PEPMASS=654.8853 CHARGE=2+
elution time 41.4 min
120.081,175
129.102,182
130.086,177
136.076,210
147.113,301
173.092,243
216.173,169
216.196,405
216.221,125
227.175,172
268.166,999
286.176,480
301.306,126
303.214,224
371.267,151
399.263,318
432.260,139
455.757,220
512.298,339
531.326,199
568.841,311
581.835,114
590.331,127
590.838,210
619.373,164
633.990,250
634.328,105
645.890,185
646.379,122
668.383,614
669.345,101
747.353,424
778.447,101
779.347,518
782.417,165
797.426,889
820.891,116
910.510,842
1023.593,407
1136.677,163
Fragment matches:
mz,ion
147.113,y1+
303.214,y2+
432.260,y3+
531.326,y4+
668.383,y5+
797.426,y6+
910.510,y7+
455.757,y7++
1023.593,y8+
512.298,y8++
1136.677,y9+
568.841,y9++
619.373,y10++
173.092,b2+
286.176,b3+
399.263,b4+
778.447,b7+
581.835,b10++
129.102,y1-H2O+
130.086,y1-NH3+
268.166,b3-H2O+
371.267,a4+
646.379,precursor-NH3++
227.175,LL internal
Sequence: ATLLLEHVERK
Assignment confidence: secure
Molecular formula: C58H101N17O17 | Calculated mass: 1307.7561 Da | Mass error: -0.1 ppm | Intensity explained: 70% | Bond coverage: 10 of 10 | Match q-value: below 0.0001 | Protein match: Long-chain-fatty-acid--CoA ligase 6 (Acsl6, Q91WC3) | Protein's organism: Mus musculus

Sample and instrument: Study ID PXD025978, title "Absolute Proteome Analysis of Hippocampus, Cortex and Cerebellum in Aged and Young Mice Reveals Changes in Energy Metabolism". The sample material stems from Mus musculus. The sample: strain: C57BL/10J; extract: SDS lysate, MED FASP LysC and trypsin digest. The peptides result from digestion with trypsin. MS instrument: Q Exactive HF | fragmentation: HCD.